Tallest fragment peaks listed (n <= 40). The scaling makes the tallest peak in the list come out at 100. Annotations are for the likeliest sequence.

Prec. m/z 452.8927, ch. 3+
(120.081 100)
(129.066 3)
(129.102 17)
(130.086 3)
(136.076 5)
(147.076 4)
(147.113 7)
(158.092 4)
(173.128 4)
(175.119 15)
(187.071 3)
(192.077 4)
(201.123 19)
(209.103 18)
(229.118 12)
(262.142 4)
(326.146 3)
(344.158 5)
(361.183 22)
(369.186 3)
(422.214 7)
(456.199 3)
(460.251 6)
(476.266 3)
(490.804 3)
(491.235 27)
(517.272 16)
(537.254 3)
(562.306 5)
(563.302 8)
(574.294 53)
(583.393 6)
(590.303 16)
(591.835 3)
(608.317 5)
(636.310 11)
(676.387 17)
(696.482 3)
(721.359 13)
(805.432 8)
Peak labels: 175.12 is y1 +R; 361.18 is y3 +GE; 460.25 is y4 +V; 517.27 is y5 +G; 574.29 is y6 +G; 721.36 is y7 +F; 209.10 is b2 +AH; 422.21 is b5 +GGV; 636.31 is b7 +S[Formyl]V; 158.09 is y1-NH3; 344.16 is y3-NH3; 608.32 is a7; 187.07 is internal GE; 120.08 is immonium F
Rank 1: AHGGVS[Formyl]VFGGVGER
Estimated probability: 0.65
Runners-up: another sequence or form (0.35)
Measured neutral mass: 1355.656 Da

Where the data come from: Recorded for this sample: organism: Undaria pinnatifida; medium: Provasoli enriched seawater; extract: acid-extracted histones, in-gel trypsin digest; method: Orbitrap Astral, data-dependent acquisition. Digestion of the proteins employed trypsin. The peptide ions were fragmented by HCD.